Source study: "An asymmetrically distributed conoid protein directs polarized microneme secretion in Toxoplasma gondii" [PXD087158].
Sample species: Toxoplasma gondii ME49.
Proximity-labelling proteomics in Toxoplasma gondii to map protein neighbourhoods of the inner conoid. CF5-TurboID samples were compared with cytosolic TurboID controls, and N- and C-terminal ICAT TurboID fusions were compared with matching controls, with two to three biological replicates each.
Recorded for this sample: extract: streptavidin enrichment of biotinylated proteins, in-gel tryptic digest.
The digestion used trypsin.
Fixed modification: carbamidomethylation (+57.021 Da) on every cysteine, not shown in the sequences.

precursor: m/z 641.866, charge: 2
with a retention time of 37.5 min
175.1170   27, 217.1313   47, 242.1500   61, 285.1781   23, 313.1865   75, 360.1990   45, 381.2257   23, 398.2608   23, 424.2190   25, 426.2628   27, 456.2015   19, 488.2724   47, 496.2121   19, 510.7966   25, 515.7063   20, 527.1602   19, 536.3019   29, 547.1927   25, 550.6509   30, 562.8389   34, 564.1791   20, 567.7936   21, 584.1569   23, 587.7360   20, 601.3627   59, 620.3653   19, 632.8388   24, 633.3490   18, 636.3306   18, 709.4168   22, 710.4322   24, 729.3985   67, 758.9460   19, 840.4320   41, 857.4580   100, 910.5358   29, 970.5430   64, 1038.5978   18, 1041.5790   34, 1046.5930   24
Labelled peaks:
175.1170	y1
242.1500	b3
313.1865	b4
360.1990	y3
633.3490	prec-NH3(2+)
729.3985	y6
840.4320	y7-NH3
857.4580	y7
970.5430	y8
1041.5790	y9
Likeliest peptide: AGLALQQLQGQR
Probability: 0.99
Runners-up: -
PTMs: none | Theoretical neutral mass: 1281.7153 Da | Explained intensity: 41% | Bond coverage: 6 of 11 | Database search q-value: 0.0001 | From protein: CW-type Zinc Finger protein (TGME49_232370, A0A125YTJ6) | Location: 339-350 | Organism: Toxoplasma gondii